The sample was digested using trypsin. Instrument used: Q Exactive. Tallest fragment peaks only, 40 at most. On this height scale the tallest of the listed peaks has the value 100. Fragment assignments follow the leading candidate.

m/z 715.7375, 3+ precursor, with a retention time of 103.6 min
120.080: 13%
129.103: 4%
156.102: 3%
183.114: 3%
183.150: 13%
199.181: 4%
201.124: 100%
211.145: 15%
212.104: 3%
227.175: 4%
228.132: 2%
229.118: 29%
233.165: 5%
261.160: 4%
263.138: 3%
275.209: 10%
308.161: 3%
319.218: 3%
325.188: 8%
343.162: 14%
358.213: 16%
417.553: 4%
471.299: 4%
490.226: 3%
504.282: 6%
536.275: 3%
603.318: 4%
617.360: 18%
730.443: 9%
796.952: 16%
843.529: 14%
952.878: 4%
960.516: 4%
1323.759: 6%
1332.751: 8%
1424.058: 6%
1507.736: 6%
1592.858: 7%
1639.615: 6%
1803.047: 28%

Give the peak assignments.
- y(2)+ +KK, 275.209
- y(4)+ +ND, 504.282
- y(5)+ +L, 617.360
- y(6)+ +I, 730.443
- y(7)+ +L, 843.529
- y(11)+, 1332.751
- y(13)++ +FI, 796.952
- y(15)+ +PL, 1803.047
- b(2)+ +DI, 229.118
- b(3)+ +N, 343.162
- y(1)-H2O+, 129.103
- b(5)-NH3+, 536.275
- a(2)+, 201.124
- int(PL-CO), 183.150
- int(IL-CO), 199.181
- int(PL), 211.145
- int(NP), 212.104
- int(IL), 227.175
- int(IN), 228.132
- int(LF-CO), 233.165
- int(LF), 261.160
- int(INP), 325.188
- int(PLF), 358.213
- int(PLFI), 471.299
- int(FIND), 490.226
- immonium F, 120.080

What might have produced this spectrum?
DINPLFINDFILILNDKK (confidence 99%)

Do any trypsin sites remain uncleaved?
1 in total, after K17.

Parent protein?
Rhoptry-associated protein 2 (PF3D7_0501600, Q8I484), residues 124 to 141.